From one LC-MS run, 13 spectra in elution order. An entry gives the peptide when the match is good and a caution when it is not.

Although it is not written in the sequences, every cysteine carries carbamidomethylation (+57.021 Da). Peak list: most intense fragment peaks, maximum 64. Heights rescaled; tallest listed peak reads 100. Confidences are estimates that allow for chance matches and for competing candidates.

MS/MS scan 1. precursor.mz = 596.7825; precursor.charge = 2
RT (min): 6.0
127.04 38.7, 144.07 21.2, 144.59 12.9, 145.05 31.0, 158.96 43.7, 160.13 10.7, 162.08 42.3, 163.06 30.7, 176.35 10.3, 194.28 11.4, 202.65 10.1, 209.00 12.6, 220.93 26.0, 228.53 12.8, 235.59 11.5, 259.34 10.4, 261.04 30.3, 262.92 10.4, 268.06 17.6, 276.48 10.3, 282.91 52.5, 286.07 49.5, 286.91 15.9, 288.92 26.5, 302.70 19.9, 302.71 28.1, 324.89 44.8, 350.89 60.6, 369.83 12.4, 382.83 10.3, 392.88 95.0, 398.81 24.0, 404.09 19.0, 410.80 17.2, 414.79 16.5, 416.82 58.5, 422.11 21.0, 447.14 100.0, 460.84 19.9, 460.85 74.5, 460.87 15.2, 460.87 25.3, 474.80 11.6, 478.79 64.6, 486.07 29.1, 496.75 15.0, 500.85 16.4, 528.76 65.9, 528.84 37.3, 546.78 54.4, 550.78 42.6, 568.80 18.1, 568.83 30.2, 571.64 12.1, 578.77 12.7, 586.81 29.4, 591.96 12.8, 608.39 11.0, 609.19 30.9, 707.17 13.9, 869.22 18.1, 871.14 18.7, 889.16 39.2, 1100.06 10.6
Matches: no confident match

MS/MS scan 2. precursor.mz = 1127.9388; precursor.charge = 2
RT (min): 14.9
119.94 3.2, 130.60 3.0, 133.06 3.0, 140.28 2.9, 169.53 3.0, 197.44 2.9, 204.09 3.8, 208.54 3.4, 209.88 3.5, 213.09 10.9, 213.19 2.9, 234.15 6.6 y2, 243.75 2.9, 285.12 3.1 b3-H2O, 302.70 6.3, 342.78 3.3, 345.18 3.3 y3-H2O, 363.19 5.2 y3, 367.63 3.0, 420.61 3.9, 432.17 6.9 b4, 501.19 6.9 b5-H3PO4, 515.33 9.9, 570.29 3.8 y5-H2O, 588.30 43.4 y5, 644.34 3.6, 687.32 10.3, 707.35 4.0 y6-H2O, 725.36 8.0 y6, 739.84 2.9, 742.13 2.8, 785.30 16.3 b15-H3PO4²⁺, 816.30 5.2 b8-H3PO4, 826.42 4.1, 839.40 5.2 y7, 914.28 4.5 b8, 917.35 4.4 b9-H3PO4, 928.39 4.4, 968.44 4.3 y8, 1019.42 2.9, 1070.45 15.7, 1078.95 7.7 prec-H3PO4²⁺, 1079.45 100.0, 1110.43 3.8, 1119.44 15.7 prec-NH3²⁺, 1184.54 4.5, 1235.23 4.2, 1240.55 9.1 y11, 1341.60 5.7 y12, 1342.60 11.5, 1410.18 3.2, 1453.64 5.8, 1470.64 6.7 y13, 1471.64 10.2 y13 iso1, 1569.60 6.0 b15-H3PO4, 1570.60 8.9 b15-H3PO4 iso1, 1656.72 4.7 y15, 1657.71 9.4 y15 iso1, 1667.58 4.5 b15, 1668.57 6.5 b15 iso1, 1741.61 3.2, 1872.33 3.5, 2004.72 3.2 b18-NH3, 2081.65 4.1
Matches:
1. SSQES[+79.9663]GEETGSQENHPQESK	very likely, 95%
Modifications: phosphorylation on S5
Protein's organism: Homo sapiens
Residues whose order the peaks leave open: S1-E4, G6-E7, G10-Q12, P16-Q17, S19-K20

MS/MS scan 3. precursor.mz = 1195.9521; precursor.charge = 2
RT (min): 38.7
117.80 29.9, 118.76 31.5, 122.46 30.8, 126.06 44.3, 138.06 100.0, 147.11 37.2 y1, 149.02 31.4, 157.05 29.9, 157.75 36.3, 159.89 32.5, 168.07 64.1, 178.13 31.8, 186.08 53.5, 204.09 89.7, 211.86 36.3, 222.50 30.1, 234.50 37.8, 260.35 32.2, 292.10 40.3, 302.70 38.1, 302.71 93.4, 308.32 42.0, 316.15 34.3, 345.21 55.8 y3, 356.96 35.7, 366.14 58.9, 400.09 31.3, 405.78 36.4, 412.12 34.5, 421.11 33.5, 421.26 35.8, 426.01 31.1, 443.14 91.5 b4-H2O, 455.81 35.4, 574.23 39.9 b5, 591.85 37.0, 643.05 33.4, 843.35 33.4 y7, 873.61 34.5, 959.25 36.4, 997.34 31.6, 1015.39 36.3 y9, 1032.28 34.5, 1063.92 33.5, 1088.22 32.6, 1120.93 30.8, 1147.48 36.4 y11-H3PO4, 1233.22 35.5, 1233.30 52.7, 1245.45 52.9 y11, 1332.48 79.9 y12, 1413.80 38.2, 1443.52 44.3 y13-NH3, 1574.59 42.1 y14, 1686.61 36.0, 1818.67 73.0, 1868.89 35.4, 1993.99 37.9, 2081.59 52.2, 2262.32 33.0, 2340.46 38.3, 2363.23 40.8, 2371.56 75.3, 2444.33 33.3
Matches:
1. EESDIDQNQSDDGDTETS[+79.9663]PTK	likely, 80%
2. EESDIDQNQSDDGDTET[+79.9663]SPTK	long shot, 5%
Same sequence; the site is what is uncertain.
Protein's organism: Homo sapiens

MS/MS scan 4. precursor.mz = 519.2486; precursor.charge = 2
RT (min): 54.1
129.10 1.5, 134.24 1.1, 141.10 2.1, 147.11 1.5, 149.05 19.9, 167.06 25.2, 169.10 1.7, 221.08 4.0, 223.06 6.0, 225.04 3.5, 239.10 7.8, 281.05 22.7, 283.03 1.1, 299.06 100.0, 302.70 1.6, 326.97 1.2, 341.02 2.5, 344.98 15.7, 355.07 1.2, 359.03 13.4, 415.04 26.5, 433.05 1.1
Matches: none found

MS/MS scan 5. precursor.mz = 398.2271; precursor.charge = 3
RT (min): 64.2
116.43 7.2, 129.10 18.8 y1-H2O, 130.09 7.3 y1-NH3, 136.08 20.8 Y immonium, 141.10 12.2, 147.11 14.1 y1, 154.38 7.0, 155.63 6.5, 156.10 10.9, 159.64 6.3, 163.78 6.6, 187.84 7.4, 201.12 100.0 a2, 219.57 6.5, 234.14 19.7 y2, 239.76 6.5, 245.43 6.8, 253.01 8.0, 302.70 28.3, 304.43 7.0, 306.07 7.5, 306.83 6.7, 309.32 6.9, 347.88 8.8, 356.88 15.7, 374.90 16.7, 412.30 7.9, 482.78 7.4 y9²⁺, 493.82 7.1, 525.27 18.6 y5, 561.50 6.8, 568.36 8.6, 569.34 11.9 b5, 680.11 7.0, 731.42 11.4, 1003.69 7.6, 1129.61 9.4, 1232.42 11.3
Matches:
1. DIIRAVGAYSK	very likely, 90%
Modifications: none
Protein's organism: Achromobacter lyticus
Residues whose order the peaks leave open: D1-I2, I3-A5, G7-Y9

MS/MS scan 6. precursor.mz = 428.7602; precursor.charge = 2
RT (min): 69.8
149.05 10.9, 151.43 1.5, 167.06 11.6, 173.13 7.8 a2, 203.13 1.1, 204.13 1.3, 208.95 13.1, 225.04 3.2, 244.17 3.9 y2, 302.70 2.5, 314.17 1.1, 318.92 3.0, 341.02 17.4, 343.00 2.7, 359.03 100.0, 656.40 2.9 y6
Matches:
1. ISELGLPK	toss-up, 55%

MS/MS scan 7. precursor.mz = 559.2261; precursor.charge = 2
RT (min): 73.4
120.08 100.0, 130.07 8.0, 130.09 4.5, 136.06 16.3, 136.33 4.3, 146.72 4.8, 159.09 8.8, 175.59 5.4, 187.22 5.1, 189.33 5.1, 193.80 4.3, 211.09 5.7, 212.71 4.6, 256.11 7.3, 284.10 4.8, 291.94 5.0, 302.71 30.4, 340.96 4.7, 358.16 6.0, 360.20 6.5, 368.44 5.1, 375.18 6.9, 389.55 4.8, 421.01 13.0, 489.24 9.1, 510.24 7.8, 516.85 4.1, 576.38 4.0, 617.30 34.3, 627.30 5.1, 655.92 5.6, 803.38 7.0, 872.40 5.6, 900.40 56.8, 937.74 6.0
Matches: no confident match

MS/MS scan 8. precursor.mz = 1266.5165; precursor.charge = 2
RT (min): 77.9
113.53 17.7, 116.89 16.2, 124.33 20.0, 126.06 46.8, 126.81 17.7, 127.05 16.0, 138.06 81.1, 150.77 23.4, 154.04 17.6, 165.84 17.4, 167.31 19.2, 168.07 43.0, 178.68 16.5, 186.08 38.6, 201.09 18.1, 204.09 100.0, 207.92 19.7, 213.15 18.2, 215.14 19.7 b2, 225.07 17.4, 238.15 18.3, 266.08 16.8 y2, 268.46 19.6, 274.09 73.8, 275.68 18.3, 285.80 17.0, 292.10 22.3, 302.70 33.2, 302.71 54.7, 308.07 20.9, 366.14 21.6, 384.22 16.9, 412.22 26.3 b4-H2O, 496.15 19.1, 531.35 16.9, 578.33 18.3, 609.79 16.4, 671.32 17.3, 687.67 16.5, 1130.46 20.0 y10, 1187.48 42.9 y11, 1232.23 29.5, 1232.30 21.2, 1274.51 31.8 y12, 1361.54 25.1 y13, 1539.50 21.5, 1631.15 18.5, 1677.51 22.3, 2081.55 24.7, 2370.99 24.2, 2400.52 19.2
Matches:
1. TLSQSSESGT[+79.9663]LSSGPPGHTM[+15.9949]EVSC	long shot, 25%
2. TLSQSSES[+79.9663]GTLSSGPPGHTM[+15.9949]EVSC	long shot, 20%
3. TLS[+79.9663]QSSESGTLSSGPPGHTM[+15.9949]EVSC	long shot, 15%
4. TLSQSS[+79.9663]ESGTLSSGPPGHTM[+15.9949]EVSC	long shot, 10%
Same sequence; the site is what is uncertain.

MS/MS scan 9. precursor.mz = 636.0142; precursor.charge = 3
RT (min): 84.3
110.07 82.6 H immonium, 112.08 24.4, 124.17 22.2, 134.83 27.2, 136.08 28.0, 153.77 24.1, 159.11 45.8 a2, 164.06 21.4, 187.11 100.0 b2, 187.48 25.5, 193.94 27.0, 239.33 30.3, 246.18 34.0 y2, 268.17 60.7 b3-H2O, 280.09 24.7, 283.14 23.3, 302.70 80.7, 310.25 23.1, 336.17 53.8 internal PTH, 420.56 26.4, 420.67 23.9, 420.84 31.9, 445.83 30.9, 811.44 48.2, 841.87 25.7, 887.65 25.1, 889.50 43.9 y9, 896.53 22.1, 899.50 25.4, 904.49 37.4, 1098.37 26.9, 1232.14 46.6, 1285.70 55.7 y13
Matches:
1. VSVPTHPEAVGDASLTVVK	toss-up, 60%

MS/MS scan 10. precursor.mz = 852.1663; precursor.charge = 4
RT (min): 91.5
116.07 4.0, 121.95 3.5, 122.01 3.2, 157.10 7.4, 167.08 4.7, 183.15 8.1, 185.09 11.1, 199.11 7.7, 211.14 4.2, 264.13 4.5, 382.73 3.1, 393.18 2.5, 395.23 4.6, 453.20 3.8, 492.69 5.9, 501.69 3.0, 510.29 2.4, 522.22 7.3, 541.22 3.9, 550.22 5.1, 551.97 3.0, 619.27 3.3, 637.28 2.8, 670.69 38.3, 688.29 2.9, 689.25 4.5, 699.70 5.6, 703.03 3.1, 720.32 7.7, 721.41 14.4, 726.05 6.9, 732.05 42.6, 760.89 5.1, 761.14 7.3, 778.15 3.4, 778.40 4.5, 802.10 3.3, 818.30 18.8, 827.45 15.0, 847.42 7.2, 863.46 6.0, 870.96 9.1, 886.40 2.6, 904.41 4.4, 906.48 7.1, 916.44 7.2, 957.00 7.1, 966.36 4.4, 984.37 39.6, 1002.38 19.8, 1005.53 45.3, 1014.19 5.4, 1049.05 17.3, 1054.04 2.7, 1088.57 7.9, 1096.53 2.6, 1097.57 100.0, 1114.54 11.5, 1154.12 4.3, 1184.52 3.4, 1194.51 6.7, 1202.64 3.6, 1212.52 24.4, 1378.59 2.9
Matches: no reliable match

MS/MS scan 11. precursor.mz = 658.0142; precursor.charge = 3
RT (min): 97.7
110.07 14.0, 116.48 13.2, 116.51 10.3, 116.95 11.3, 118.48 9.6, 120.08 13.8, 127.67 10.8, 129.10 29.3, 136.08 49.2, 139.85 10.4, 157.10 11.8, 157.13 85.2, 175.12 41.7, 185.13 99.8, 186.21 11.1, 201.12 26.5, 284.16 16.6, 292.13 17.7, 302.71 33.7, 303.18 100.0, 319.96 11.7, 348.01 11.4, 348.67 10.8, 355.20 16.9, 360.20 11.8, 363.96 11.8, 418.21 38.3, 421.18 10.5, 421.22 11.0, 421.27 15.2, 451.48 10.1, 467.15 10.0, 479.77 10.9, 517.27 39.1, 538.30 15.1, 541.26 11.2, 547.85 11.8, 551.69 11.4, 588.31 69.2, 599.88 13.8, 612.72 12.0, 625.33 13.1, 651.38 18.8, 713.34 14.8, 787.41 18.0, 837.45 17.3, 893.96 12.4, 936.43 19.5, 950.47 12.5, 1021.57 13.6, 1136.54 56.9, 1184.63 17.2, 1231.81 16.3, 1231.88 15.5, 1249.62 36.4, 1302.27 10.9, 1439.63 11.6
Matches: no confident match
Several fragments fit a peptide of similar m/z: LASTLVHLGEYQAAVDGAR/3 at m/z 657.68, with 175.12 [y1], 185.13 [b2], 303.18 [y3], 418.21 [y4], 517.27 [y5], 588.31 [y6], 787.41 [y8], 950.47 [y9], 1021.57 [b10], 1136.54 [y11], 1184.63 [b11], 1249.62 [y12]

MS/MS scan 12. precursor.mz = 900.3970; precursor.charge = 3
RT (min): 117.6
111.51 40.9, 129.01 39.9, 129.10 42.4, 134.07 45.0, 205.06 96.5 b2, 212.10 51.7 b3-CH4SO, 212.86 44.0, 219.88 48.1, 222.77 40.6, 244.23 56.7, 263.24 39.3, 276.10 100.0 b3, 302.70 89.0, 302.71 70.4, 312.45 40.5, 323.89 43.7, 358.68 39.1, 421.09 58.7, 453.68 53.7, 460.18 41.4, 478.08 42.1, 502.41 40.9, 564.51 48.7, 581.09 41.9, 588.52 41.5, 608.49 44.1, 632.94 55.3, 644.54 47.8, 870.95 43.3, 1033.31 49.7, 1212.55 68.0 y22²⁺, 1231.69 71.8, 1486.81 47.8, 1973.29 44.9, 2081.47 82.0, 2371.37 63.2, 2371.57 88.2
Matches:
1. M[+15.9949]GAPESGLAEYLFDKHTLGDSDNES	toss-up, 50%

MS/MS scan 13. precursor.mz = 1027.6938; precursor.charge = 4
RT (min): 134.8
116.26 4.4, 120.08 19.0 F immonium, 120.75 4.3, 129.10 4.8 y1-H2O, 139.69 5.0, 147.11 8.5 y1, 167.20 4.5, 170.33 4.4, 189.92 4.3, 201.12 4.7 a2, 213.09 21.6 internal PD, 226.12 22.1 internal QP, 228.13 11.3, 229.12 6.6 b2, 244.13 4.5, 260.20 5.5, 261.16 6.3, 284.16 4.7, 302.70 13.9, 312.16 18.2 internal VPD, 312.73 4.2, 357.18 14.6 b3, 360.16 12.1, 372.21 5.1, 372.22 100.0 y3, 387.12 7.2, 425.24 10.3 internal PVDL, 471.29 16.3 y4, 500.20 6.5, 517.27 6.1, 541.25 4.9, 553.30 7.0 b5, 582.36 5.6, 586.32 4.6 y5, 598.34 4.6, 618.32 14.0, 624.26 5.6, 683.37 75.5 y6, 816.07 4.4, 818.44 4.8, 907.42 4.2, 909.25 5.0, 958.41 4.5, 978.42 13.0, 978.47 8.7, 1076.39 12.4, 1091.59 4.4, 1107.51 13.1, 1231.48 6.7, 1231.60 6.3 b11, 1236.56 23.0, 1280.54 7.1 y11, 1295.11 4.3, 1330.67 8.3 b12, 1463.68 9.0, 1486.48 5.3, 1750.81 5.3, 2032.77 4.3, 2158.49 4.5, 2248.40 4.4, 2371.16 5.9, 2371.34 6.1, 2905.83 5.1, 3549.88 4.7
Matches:
1. VEQPVPDHSELVEDSS[+79.9663]PDSEPVDLFSDDS[+79.9663]IPDVPQK	long shot, 30%
2. VEQPVPDHSELVEDSS[+79.9663]PDSEPVDLFS[+79.9663]DDSIPDVPQK	long shot, 25%
3. VEQPVPDHSELVEDS[+79.9663]SPDSEPVDLFSDDS[+79.9663]IPDVPQK	long shot, 10%
4. VEQPVPDHSELVEDSSPDS[+79.9663]EPVDLFSDDS[+79.9663]IPDVPQK	long shot, 10%
Same sequence; the site is what is uncertain.

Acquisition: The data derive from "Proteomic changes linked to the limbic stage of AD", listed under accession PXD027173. Organism(s): Homo sapiens. Postmortem brain regions affected in the limbic stage of Alzheimer's disease (Braak III-IV) were compared with control brains by global proteomics, acetylation stoichiometry and phosphoproteomics. The regions are total hippocampus, CA1, entorhinal cortex and perirhinal cortex. Only 7 runs are deposited here, all from Alzheimer's disease tissue, mostly phosphoproteome runs. Experimental condition: material: brain tissue, CA1 field of hippocampus; clinical group: Alzheimer's disease (Braak stage III-IV); extract: Fe(III)-IMAC phosphopeptide enrichment. For digestion, trypsin was used. Fragmentation was carried out by HCD, with Q Exactive HF as the instrument.